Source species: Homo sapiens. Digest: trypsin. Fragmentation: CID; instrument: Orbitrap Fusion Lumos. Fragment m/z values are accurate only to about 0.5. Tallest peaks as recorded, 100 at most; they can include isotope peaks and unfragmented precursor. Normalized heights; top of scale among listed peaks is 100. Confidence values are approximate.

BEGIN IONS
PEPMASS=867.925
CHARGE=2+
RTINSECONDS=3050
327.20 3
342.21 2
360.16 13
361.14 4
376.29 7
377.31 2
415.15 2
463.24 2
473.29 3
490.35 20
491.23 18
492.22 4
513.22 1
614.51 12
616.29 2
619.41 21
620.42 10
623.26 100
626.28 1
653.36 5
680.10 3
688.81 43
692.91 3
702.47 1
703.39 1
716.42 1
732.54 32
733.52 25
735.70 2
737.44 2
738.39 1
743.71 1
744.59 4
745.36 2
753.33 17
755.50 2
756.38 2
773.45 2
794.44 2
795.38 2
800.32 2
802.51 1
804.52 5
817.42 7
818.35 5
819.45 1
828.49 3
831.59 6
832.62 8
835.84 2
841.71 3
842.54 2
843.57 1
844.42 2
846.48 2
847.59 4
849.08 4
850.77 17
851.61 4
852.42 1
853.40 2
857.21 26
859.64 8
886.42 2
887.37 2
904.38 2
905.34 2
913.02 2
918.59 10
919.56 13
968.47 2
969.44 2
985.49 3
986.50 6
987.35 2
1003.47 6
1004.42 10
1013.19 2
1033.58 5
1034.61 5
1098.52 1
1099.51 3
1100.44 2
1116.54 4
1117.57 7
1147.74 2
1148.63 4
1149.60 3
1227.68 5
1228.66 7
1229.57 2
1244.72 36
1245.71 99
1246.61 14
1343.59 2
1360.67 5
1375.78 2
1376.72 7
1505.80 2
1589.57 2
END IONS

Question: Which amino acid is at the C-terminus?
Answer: That is lysine (K).

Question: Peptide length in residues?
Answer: It contains 13 residues.

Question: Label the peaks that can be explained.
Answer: 376.29 [y1+], 490.35 [y2+], 619.41 [y3+], 732.54 [y4+], 831.59 [y5+], 918.59 [y6+], 1033.58 [y7+], 1147.74 [y8+], 1244.72 [y9+], 623.26 [y9++], 688.81 [y10++], 753.33 [y11++], 360.16 [b3+], 491.23 [b4+], 904.38 [b8+], 1003.47 [b9+], 1116.54 [b10+], 1245.71 [b11+], 800.32 [b7-NH3+], 887.37 [b8-NH3+], 985.49 [b9-H2O+], 986.50 [b9-NH3+], 1099.51 [b10-NH3+], 1228.66 [b11-NH3+], 463.24 [a4+], 361.14 [b3+ 13C], 377.31 [y1+ 13C], 492.22 [b4+ 13C], 620.42 [y3+ 13C], 987.35 [b9-NH3+ 13C], 1100.44 [b10-NH3+ 13C], 1229.57 [b11-NH3+ 13C], 1246.61 [b11+ 13C]

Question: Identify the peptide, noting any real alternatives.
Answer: TEEMPNDSVLENK(tmt)
Posterior probability: 99%
Runners-up: none

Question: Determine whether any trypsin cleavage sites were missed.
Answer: Count: 0.

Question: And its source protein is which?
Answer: Nuclear autoantigenic sperm protein (NASP, P49321), residues 490 to 502.

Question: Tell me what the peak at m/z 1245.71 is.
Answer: m/z: 1245.71 | Ion: b11+ | Description: the first 11 residues (TEEMPNDSVLE), charge 1+